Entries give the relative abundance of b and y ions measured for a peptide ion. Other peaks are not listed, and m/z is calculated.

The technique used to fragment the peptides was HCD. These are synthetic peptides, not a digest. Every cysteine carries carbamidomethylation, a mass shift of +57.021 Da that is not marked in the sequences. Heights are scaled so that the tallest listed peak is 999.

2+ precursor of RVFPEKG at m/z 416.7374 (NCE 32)
204.134=330 <y2>
256.177=130 <b2>
333.177=20 <y3>
403.245=999 <b3>
430.230=30 <y4>
500.298=60 <b4>
629.341=969 <b5>

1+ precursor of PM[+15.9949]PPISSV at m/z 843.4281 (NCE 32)
245.095=80 <b2>
502.287=70 <y5>
552.285=10 <b5>
599.340=999 <y6>

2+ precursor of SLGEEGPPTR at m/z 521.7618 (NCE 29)
175.119=20 <y1>
201.123=230 <b2>
258.145=100 <b3>
276.167=10 <y2>
373.219=30 <y3>
387.187=40 <b4>
470.272=210 <y4>
478.246=20 <y9²⁺>
527.294=410 <y5>
656.336=330 <y6>
767.357=10 <b8>
785.379=100 <y7>
842.400=999 <y8>

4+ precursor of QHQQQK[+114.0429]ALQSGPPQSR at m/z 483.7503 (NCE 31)
175.119=30 <y1>
244.135=40 <y4²⁺>
261.625=10 <b4²⁺>
262.151=30 <y2>
266.125=30 <b2>
292.661=270 <y5²⁺>
321.172=20 <y6²⁺>
390.210=50 <y3>
394.183=30 <b3>
431.222=10 <b10³⁺>
482.241=40 <b7²⁺>
487.262=999 <y4>
522.242=40 <b4>
538.783=50 <b8²⁺>
584.315=320 <y5>
602.813=20 <b9²⁺>
641.337=80 <y6>
650.300=70 <b5>
674.839=40 <b11²⁺>
728.369=110 <y7>